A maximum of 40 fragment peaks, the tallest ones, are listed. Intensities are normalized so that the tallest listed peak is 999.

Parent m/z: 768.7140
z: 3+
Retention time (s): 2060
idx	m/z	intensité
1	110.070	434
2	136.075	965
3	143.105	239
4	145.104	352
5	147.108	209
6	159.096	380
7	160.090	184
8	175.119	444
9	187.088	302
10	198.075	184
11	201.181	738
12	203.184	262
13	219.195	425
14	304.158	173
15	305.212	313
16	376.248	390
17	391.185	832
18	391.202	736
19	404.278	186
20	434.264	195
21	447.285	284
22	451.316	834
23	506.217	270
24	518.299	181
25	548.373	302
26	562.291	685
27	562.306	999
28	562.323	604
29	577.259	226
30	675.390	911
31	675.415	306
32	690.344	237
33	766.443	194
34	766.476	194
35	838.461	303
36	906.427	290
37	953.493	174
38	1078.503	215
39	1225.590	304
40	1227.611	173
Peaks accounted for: 136.075 (imm(Y)), 175.119 (y1), 304.158 (y2), 305.212 (tag ion), 376.248 (b1), 391.185 (y3), 447.285 (b2), 506.217 (int DIYN), 562.306 (b3), 675.390 (b4), 838.461 (b5), 1227.611 (b8)
Match: [iTRAQ8plex]-AADIYNQFTAESLANSER
How sure: 0.90
Chemical formula: C92[13C]7H154N27[15N]O35
Calculated monoisotopic mass: 2303.1337 Da
Precursor error: -5.8 ppm
Share of listed intensity explained: 39%
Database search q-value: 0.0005
Residues the ladder does not order: N6-F8, T9-N15

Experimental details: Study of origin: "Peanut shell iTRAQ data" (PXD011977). The sample was obtained from Arachis hypogaea. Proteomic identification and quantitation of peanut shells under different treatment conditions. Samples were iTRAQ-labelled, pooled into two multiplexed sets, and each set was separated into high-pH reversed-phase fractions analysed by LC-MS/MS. The sample: run type: fraction series; material: shell; extract: high-pH reversed-phase peptide fraction; itraq channels: mixed treatment conditions. Digestion was done with trypsin. The instrument in this experiment was TripleTOF 5600.